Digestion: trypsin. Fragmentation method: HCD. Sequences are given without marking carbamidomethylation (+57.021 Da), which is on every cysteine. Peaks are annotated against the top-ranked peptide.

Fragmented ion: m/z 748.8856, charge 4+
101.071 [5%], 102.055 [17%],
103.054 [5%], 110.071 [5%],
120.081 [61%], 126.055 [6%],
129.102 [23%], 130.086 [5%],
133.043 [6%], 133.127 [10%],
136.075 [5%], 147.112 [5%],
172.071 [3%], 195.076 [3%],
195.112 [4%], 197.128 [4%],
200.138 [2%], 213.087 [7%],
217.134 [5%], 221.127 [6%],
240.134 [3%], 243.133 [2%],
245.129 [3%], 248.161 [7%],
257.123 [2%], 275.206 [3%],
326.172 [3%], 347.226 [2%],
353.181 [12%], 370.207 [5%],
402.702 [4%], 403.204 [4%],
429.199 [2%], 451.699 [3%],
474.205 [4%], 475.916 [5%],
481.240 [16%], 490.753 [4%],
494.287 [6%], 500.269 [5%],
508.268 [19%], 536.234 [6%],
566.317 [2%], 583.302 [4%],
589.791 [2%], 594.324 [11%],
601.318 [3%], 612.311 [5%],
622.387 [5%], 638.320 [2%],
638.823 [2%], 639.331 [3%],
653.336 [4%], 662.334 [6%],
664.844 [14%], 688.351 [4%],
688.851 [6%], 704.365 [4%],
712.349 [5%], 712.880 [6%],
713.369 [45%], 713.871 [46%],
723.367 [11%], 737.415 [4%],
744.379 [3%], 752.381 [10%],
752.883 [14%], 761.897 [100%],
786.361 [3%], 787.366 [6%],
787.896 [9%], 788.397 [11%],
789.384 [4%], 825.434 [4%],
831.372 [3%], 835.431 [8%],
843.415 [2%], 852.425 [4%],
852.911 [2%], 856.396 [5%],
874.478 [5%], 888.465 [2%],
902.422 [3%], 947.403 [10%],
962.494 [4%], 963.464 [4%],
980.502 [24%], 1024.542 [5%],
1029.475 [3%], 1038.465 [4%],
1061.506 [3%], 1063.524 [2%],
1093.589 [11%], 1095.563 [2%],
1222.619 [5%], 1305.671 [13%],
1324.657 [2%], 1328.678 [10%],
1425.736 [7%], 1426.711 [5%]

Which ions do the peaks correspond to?
147.112 -> y1 +K, 248.161 -> y2 +T, 347.226 -> y3 +V, 622.387 -> y5 +KF, 737.415 -> y6 +D, 874.478 -> y7 +H, 494.287 -> y8++ +L, 1328.678 -> y11 +PED, 664.844 -> y11++, 1425.736 -> y12 +P, 713.369 -> y12++, 475.916 -> y12+++, 761.897 -> y13++ +P, 508.268 -> y13+++, 835.431 -> y14++ +F, 353.181 -> b3 +(pyro)-QLQ, 481.240 -> b4 +Q, 594.324 -> b5 +L, 723.367 -> b6 +E, 980.502 -> b8 +KE, 490.753 -> b8++, 1093.589 -> b9 +L, 1222.619 -> b10 +E, 662.334 -> b11++ +T, 129.102 -> y1-H2O, 130.086 -> y1-NH3, 704.365 -> y12-H2O++, 752.883 -> y13-H2O++, 962.494 -> b8-H2O, 963.464 -> b8-NH3, 1305.671 -> b11-H2O, 653.336 -> b11-H2O++, 197.128 -> a2, 744.379 -> precursor-H2O++++, 195.112 -> int PP, 217.134 -> int FP-CO, 243.133 -> int LE, 245.129 -> int FP, 257.123 -> int QQ, 370.207 -> int LQQ, 500.269 -> int LEKE, 536.234 -> int PPPED, 101.071 -> immonium Q, 102.055 -> immonium E, 110.071 -> immonium H, 120.081 -> immonium F, 713.871 -> y12++ 13C

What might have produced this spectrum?
(pyro)-QLQQLEKELETFPPPEDLHDKFVTK, probability 0.99

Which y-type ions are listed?
y1, y2, y3, y5, y6, y7, y8, y11, y12, y13 and y14.

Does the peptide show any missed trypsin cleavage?
Yes: after K7 and K21 (2 in all).